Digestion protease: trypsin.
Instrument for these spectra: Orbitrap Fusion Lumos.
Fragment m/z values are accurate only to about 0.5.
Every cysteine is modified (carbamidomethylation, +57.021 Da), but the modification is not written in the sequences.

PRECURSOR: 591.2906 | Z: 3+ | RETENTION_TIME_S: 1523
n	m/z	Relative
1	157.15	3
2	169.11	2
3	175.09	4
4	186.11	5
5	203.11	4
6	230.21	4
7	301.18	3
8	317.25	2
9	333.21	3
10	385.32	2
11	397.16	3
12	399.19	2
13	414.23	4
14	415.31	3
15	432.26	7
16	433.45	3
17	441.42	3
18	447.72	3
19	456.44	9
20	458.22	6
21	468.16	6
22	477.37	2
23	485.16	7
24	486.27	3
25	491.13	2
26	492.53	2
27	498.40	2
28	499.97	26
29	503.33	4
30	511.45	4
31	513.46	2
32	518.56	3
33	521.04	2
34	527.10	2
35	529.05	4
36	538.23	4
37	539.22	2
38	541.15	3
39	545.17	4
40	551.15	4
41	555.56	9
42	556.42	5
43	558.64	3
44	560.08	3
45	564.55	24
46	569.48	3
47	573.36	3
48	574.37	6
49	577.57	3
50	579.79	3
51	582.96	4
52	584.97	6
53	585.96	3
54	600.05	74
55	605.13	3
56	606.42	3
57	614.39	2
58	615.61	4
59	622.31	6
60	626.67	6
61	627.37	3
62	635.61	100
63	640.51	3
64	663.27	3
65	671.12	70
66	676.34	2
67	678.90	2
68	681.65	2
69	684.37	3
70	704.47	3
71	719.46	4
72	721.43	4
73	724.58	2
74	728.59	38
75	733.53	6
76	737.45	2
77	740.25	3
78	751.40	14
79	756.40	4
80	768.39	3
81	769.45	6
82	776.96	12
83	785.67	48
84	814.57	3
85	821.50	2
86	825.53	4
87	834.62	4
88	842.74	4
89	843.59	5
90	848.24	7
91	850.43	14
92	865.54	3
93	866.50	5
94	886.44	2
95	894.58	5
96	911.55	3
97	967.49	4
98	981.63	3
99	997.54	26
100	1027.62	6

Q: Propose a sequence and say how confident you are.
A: SDNDAAAESPLSPSVRR (firm)

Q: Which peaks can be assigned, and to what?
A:
203.11,b2
317.25,b3
432.26,b4
456.44,y8 2+
499.97,y9 2+
555.56,y10-H2O 2+
564.55,y10 2+
600.05,y11 2+
614.39,y5
635.61,y12 2+
671.12,y13 2+
728.59,y14 2+
785.67,y15 2+
814.57,y7
911.55,y8

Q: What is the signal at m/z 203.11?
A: The identity of the m/z 203.11 peak is b2: the first 2 residues (SD), charge 1+.

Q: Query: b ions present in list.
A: b2, b3 and b4.

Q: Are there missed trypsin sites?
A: 1 found, after R16.